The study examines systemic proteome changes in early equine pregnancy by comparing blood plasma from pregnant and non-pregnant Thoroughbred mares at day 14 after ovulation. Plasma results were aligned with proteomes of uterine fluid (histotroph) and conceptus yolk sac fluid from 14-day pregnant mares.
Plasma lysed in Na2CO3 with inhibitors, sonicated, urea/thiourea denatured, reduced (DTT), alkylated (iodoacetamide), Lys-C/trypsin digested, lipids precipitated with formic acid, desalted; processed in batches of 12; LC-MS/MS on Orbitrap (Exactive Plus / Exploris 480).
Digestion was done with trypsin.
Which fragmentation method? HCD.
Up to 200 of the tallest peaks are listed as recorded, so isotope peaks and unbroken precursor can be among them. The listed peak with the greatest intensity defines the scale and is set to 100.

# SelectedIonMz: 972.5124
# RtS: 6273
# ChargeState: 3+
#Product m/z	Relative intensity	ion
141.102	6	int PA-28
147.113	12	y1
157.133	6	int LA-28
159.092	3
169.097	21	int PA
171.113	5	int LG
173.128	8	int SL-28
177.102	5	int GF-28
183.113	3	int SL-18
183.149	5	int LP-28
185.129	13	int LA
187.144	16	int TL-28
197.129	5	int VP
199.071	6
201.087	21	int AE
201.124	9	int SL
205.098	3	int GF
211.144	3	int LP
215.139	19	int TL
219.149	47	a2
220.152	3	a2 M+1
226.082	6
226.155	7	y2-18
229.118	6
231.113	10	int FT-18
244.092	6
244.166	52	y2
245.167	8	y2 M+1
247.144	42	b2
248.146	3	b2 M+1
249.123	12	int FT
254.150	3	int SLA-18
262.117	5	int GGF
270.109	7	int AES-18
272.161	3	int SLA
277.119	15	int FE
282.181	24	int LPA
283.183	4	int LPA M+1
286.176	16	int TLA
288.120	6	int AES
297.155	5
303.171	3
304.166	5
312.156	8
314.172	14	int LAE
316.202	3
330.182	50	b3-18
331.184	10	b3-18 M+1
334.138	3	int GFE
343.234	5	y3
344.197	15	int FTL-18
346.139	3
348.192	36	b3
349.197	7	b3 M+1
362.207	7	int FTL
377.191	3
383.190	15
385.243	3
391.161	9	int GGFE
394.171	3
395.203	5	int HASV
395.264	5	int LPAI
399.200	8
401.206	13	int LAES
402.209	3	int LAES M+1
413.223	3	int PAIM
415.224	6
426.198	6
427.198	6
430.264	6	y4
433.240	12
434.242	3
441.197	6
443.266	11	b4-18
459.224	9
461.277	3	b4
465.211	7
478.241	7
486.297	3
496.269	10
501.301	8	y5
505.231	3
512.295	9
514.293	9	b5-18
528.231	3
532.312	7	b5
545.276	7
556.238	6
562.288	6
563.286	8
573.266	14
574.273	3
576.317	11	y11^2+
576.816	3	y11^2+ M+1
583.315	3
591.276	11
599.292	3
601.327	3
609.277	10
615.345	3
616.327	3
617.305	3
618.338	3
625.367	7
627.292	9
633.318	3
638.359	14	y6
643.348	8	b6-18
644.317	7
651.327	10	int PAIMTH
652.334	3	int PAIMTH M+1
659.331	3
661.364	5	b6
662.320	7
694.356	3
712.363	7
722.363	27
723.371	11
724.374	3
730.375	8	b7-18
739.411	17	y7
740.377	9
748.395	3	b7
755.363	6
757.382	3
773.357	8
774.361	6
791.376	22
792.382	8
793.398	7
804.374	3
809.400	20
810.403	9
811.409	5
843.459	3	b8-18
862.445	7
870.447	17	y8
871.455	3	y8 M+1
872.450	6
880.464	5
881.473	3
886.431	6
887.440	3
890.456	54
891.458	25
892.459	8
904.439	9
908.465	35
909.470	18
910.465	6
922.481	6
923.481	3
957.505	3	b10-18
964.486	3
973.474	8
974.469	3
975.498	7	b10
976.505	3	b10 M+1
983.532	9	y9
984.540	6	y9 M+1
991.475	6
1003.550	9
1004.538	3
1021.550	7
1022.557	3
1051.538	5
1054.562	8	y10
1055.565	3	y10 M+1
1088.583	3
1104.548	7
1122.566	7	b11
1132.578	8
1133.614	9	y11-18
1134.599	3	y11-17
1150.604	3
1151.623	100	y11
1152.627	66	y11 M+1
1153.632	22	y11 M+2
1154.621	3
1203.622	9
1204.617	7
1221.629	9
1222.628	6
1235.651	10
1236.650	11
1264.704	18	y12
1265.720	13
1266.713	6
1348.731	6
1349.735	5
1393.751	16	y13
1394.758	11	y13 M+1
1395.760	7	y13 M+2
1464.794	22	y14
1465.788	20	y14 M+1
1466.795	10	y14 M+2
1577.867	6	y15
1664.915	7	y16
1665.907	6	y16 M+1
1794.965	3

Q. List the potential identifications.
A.
- VFTLAESLGGFESLAELPAIMTHASVPK 0.99

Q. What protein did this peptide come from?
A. Cystathionine gamma-lyase (CTH, A0A9L0R180), residues 361 to 388.